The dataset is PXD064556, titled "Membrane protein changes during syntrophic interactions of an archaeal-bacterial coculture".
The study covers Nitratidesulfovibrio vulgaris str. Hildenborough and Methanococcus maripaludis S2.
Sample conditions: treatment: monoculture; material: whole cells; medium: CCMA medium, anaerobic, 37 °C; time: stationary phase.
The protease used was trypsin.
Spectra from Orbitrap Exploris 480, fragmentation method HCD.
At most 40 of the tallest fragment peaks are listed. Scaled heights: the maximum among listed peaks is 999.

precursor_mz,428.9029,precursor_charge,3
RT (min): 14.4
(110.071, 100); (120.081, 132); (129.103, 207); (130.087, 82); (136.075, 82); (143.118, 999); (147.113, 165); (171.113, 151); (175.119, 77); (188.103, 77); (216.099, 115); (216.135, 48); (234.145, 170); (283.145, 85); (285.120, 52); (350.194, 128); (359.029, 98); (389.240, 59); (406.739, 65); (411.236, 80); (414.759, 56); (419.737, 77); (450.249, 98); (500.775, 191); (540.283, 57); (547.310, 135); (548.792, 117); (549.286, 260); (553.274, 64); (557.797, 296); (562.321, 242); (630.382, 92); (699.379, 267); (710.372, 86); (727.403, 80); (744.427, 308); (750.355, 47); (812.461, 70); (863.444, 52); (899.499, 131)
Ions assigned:
m/z 147.113: y1
m/z 234.145: y2
m/z 562.321: y6
m/z 699.379: y7
m/z 350.194: y7++
m/z 812.461: y8
m/z 406.739: y8++
m/z 899.499: y9
m/z 450.249: y9++
m/z 500.775: y10++
m/z 557.797: y11++
m/z 171.113: b2
m/z 129.103: y1-H2O
m/z 130.087: y1-NH3
m/z 216.135: y2-H2O
m/z 548.792: y11-H2O++
m/z 549.286: y11-NH3++
m/z 143.118: a2
m/z 188.103: int(NT-CO)
m/z 216.099: int(NT)
m/z 110.071: immonium H
Peptide call: GLNTSLHGASISK
Match probability: 99%
Mods: none | Precursor error: +2.7 ppm | Order not shown by the fragments: G1-L2, G8-I11